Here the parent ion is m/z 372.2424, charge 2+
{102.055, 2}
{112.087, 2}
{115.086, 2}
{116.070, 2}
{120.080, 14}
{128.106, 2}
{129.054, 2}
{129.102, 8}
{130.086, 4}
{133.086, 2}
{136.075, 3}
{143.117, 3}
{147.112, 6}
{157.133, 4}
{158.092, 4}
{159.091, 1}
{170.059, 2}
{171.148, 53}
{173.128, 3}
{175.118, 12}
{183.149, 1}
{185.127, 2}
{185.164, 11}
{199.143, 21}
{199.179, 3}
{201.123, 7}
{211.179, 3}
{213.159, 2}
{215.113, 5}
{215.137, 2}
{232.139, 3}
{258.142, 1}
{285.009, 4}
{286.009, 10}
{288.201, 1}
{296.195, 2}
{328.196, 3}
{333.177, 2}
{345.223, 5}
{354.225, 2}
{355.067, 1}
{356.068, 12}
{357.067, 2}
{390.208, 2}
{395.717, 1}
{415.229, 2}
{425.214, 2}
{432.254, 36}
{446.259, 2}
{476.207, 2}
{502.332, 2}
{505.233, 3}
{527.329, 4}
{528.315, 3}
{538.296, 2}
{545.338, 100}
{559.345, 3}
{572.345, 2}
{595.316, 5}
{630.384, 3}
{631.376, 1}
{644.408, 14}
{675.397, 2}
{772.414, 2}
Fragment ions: 175.118 y1, 232.139 y2, 345.223 y3, 432.254 y4, 545.338 y5, 644.408 y6, 199.143 b2, 158.092 y1-17, 215.113 y2-17, 328.196 y3-17, 415.229 y4-17, 527.329 y5-18, 528.315 y5-17, 171.148 a2, 173.128 internal-IS-28, 185.164 internal-VI-28, 201.123 internal-IS, 213.159 internal-VI, 258.142 internal-SLG, 112.087 imm R-17
Likeliest peptide: VVISLGR (prob. 95%)
Elemental formula: C33H62N10O9
Calculated monoisotopic mass: 742.4701 Da
Mass error: +0.2 ppm
Cleavages seen: 6 of 6
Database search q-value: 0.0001
From protein: Sodium-type flagellar protein MotY (VC_1008, Q9KT95)
Location: 285-291

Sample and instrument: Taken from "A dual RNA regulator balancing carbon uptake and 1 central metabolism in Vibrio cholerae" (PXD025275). organism=Vibrio cholerae O1 biovar El Tor str. N16961. The peptides result from digestion with trypsin. Acquisition: HCD on Q Exactive Plus.